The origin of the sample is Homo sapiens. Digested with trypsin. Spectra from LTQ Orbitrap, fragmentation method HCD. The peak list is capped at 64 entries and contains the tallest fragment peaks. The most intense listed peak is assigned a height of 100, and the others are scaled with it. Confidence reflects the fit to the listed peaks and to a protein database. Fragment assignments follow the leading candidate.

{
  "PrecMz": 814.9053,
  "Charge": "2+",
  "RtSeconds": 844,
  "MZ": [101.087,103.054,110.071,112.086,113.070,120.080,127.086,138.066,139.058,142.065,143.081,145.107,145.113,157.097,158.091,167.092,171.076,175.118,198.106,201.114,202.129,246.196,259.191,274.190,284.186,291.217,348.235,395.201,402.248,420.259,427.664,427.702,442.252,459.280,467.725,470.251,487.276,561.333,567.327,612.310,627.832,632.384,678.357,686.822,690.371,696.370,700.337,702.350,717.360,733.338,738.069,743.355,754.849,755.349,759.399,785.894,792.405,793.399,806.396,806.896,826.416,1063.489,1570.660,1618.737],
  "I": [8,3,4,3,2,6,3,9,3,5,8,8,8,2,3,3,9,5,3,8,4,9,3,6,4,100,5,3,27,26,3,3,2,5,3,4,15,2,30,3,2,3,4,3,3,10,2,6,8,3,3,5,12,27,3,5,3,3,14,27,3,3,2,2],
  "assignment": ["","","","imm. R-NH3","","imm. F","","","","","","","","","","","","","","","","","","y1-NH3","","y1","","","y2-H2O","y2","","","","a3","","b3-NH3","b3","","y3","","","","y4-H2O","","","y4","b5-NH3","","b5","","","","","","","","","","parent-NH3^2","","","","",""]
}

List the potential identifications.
{"[iTRAQ4plex]-RGETESEEFEK[iTRAQ4plex]": 0.99}